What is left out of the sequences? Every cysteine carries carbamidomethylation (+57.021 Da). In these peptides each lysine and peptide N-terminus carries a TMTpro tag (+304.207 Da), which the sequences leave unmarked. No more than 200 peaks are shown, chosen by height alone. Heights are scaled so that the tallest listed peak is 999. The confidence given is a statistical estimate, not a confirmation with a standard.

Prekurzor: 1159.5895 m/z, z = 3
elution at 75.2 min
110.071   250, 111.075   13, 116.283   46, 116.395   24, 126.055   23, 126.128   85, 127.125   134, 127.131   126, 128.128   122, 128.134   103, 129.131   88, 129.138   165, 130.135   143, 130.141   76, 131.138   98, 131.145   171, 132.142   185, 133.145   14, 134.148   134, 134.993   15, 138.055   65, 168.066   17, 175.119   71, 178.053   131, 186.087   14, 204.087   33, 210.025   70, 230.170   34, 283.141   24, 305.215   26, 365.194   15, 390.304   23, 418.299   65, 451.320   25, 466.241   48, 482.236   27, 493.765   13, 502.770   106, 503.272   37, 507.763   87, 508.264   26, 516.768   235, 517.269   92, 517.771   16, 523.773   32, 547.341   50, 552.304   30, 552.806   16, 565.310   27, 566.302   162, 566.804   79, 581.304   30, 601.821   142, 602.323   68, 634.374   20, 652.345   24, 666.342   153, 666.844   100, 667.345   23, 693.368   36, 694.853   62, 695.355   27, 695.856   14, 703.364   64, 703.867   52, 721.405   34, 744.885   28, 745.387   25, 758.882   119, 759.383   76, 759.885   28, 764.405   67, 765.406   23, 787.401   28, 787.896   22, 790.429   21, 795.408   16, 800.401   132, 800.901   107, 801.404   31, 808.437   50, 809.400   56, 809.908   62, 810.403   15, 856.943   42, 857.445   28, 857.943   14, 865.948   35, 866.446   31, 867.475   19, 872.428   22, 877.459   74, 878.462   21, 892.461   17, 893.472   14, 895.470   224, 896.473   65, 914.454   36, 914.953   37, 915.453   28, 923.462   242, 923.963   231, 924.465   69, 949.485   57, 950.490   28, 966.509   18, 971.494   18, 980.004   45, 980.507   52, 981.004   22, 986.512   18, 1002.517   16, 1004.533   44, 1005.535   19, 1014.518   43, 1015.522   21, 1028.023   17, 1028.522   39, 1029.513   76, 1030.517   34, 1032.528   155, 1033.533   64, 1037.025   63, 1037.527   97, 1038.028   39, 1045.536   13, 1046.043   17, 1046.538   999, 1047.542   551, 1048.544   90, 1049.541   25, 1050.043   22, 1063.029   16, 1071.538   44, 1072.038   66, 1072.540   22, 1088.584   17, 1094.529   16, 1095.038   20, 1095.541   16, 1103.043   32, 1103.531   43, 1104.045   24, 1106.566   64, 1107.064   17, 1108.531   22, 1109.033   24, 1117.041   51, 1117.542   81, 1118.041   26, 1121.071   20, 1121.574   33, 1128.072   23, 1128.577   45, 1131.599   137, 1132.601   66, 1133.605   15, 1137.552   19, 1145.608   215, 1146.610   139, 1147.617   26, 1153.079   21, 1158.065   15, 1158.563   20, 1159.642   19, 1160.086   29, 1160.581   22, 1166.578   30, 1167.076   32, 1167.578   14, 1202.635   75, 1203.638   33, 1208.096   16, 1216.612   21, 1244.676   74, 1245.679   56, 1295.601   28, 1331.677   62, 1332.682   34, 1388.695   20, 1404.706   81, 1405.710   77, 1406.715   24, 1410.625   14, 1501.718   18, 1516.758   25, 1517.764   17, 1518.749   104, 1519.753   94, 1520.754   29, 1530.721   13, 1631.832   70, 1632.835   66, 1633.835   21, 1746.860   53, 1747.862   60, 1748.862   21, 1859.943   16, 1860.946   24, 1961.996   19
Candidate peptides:
  IESSSSHVAEGQTLDLNCVVPGQAQVTW(+3.99)R [fairly confident]
Formula: C141[13C]7H239N41[15N]2O51S | Monoisotopic mass: 3475.7326 Da | Backbone bonds with an ion: 28 of 28 | Source protein: Basement membrane-specific heparan sulfate proteoglycan core protein (Hspg2, E9PZ16) | Protein positions: 2155-2183
Annotated peaks: 110.071 imm H, 111.075 imm H iso1, 126.128 tag reporter, 127.125 tag reporter, 127.131 tag reporter, 128.128 tag reporter, 128.134 tag reporter, 129.131 tag reporter, 129.138 tag reporter, 130.135 tag reporter, 130.141 tag reporter, 131.138 tag reporter, 131.145 tag reporter, 132.142 tag reporter, 133.145 tag reporter, 134.148 tag reporter, 175.119 y1, 186.087 int. GQ, 283.141 int. PGQ, 305.215 whole tag, 365.194 y2, 390.304 a1, 418.299 b1, 466.241 y3, 482.236 int. PGQAQ, 507.763 b7-H2O 2+, 508.264 b7-H2O 2+ iso1, 516.768 b7 2+, 517.269 b7 2+ iso1, 517.771 b7 2+ iso2, 523.773 y9 2+, 547.341 b2, 565.310 y4, 566.302 b8 2+, 566.804 b8 2+ iso1, 581.304 int. PGQAQV, 601.821 b9 2+, 602.323 b9 2+ iso1, 634.374 b3, 666.342 b10 2+, 666.844 b10 2+ iso1, 667.345 b10 2+ iso2, 693.368 y5, 694.853 b11 2+, 695.355 b11 2+ iso1, 695.856 b11 2+ iso2, 721.405 b4, 758.882 b12 2+, 759.383 b12 2+ iso1, 759.885 b12 2+ iso2, 764.405 y6, 765.406 y6 iso1, 790.429 b5-H2O, 800.401 b13-H2O 2+, 800.901 b13-H2O 2+ iso1, 801.404 b13-H2O 2+ iso2, 808.437 b5, 809.400 b13 2+, 809.908 b13 2+ iso1, 810.403 b13 2+ iso2, 856.943 b14-H2O 2+, 857.445 b14-H2O 2+ iso1, 857.943 b14-H2O 2+ iso2, 865.948 b14 2+, 866.446 b14 2+ iso1, 867.475 a6, 877.459 b6-H2O, 878.462 b6-H2O iso1, 892.461 y7, 893.472 y7 iso1, 895.470 b6, 896.473 b6 iso1, 914.454 b15-H2O 2+, 914.953 b15-H2O 2+ iso1, 915.453 b15-H2O 2+ iso2, 923.462 b15 2+, 923.963 b15 2+ iso1, 924.465 b15 2+ iso2, 949.485 y8, 950.490 y8 iso1, 971.494 b16-NH3 2+, 980.004 b16 2+, 980.507 b16 2+ iso1, 981.004 b16 2+ iso2, 1004.533 a7, 1005.535 a7 iso1, 1014.518 b7-H2O, 1015.522 b7-H2O iso1, 1028.023 b17-H2O 2+, 1028.522 y9-H2O, 1029.513 y9-NH3, 1030.517 y9-NH3 iso1, 1032.528 b7, 1033.533 b7 iso1, 1037.025 b17 2+, 1037.527 b17 2+ iso1, 1038.028 b17 2+ iso2, 1046.538 y9, 1047.542 y9 iso1, 1048.544 y9 iso2, 1049.541 y9 iso3, 1108.531 b18-NH3 2+, 1109.033 b18-NH3 2+ iso1, 1117.041 b18 2+, 1117.542 b18 2+ iso1, 1118.041 b18 2+ iso2, 1128.577 y10-NH3, 1131.599 b8, 1132.601 b8 iso1, 1133.605 b8 iso2, 1145.608 y10, 1146.610 y10 iso1, 1147.617 y10 iso2, 1166.578 b19 2+, 1167.076 b19 2+ iso1, 1167.578 b19 2+ iso2, 1202.635 b9, 1203.638 b9 iso1, 1244.676 y11, 1245.679 y11 iso1, 1331.677 b10, 1332.682 b10 iso1, 1388.695 b11, 1404.706 y12, 1405.710 y12 iso1, 1406.715 y12 iso2, 1501.718 y13-NH3, 1516.758 b12, 1517.764 b12 iso1, 1518.749 y13, 1519.753 y13 iso1, 1520.754 y13 iso2, 1631.832 y14, 1632.835 y14 iso1, 1633.835 y14 iso2, 1746.860 y15, 1747.862 y15 iso1, 1748.862 y15 iso2, 1859.943 y16, 1860.946 y16 iso1

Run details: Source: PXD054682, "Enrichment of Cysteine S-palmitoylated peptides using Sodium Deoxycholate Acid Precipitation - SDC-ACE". Organisms in this study: Acyrthosiphon pisum and Mus musculus. Conditions of this sample: material: tissue membrane protein fraction (pooled TMT mix of six tissues); tmt channels: kidney, heart, brain, liver, brown adipose tissue, white adipose tissue (2 replicates each), tissue mixture; extract: SDC-ACE enriched de-palmitoylated peptides; method: TMTpro labelling, high pH RP fractionation, Orbitrap Exploris 480, HCD; fraction: high pH fraction 04. Peptides were produced with trypsin as the protease. Fragmentation by HCD.